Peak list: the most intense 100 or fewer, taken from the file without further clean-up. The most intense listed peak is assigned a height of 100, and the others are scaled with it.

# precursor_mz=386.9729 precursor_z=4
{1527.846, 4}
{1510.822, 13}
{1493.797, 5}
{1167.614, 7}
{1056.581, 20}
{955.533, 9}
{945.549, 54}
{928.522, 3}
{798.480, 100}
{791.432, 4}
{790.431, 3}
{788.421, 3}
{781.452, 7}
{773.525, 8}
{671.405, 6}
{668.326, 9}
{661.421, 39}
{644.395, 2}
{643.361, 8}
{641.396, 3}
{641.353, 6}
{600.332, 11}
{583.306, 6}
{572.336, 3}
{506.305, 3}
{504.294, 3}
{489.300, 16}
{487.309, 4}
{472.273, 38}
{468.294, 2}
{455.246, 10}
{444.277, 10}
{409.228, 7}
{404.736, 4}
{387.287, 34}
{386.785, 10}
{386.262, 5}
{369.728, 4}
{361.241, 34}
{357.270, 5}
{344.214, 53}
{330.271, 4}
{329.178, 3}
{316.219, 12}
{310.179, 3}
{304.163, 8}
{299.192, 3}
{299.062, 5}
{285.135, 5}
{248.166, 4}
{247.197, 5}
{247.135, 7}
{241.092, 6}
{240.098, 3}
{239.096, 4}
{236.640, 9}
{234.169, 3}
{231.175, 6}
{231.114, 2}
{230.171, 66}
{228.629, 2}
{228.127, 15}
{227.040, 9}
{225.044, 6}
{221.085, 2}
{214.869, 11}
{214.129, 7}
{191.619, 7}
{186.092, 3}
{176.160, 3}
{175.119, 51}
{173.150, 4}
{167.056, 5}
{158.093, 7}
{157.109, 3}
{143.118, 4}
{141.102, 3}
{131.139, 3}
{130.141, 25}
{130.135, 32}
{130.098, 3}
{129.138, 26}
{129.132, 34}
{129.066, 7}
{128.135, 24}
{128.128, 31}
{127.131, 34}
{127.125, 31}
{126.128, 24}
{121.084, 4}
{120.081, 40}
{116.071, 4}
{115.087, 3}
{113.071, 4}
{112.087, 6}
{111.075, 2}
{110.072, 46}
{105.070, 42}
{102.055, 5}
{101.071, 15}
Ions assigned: 175.119 = y1+ +R; 304.163 = y2+ +E; 661.421 = y3+ +K(tmt); 798.480 = y4+ +H; 945.549 = y5+ +F; 344.214 = b1+ +(tmt)-N; 472.273 = b2+ +Q; 600.332 = b3+ +Q; 157.109 = y1-H2O+; 158.093 = y1-NH3+; 644.395 = y3-NH3+; 781.452 = y4-NH3+; 928.522 = y5-NH3+; 1056.581 = y6-NH3+; 455.246 = b2-NH3+; 583.306 = b3-NH3+; 316.219 = a1+; 444.277 = a2+; 572.336 = a3+; 285.135 = int FH; 487.309 = int K(tmt)E; 101.071 = imm(Q); 102.055 = imm(E); 110.072 = imm(H); 112.087 = imm(R-NH3); 120.081 = imm(F); 230.171 = tag ion; 126.128 = tag reporter; 127.125 = tag reporter; 127.131 = tag reporter; 128.128 = tag reporter; 128.135 = tag reporter; 129.132 = tag reporter; 129.138 = tag reporter; 130.135 = tag reporter; 130.141 = tag reporter; 131.139 = tag reporter; 111.075 = imm(H) M+1; 121.084 = imm(F) M+1; 231.175 = tag ion M+1
Peptide matches:
  (tmt)-NQQFHK(tmt)ER, probability 99%
Molecular formula: C62[13C]8H111N19[15N]2O18
Monoisotopic mass: 1543.8625 Da
Share of listed intensity explained: 68%
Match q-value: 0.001
Protein: Non-POU domain-containing octamer-binding protein (NONO, Q15233)
Organism: Homo sapiens
Residues the ladder does not order: none

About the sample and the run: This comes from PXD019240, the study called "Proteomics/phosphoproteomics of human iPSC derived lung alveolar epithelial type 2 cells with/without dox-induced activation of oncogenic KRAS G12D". organism=Homo sapiens. The sample: strain: iPSC line with NKX2-1 GFP and SFTPC tdTomato reporters; material: iPSC-derived alveolar epithelial type 2 cells; genotype: doxycycline-inducible KRAS G12D in AAVS1; extract: whole proteome; tmt mix: doxycycline vs vehicle. Enzyme: trypsin. The data come from Q Exactive HF-X. The peak lists were processed by MaxQuant, which moves fragments of known charge to their 1+ m/z.